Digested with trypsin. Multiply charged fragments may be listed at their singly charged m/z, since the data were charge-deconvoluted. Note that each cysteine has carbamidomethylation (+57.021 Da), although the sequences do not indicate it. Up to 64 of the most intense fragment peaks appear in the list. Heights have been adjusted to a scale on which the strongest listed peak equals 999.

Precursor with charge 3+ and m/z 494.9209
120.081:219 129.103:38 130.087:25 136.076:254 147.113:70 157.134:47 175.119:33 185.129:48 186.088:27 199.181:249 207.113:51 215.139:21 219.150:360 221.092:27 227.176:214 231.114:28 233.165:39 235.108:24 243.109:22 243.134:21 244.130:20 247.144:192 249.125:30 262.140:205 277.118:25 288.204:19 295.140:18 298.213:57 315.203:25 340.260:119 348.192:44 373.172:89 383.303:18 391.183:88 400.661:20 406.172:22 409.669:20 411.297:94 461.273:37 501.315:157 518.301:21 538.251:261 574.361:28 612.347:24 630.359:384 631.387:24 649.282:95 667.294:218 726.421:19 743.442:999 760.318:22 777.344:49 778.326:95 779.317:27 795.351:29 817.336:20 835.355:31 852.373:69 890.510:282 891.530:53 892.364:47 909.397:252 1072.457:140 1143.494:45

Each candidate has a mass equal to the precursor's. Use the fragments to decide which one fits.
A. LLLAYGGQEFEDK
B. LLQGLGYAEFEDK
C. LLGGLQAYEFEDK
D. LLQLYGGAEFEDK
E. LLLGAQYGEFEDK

A, namely LLLAYGGQEFEDK.

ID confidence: 99%
Labelled peaks: 120.081 [immonium F] | 129.103 [y(1)-H2O] | 130.087 [y(1)-NH3] | 136.076 [immonium Y] | 147.113 [y(1)] | 157.134 [LA-CO internal] | 185.129 [LA internal] | 186.088 [GQ internal] | 199.181 [a(2)] | 207.113 [AY-CO internal] | 221.092 [YG internal] | 227.176 [b(2)] | 235.108 [AY internal] | 243.109 [GGQ internal] | 244.130 [y(2)-H2O] | 249.125 [EF-CO internal] | 262.140 [y(2)] | 277.118 [EF internal] | 298.213 [LLA internal] | 340.260 [b(3)] | 348.192 [LAY internal] | 373.172 [y(3)-H2O] | 383.303 [a(4)] | 391.183 [y(3)] | 406.172 [YGGQ internal] | 411.297 [b(4)] | 461.273 [LLAY internal] | 538.251 [y(4)] | 574.361 [b(5)] | 631.387 [b(6)] | 649.282 [y(5)-H2O] | 667.294 [y(5)] | 777.344 [y(6)-H2O] | 778.326 [y(6)-NH3] | 795.351 [y(6)] | 835.355 [y(7)-NH3] | 852.373 [y(7)] | 892.364 [y(8)-NH3] | 909.397 [y(8)] | 1072.457 [y(9)] | 1143.494 [y(10)]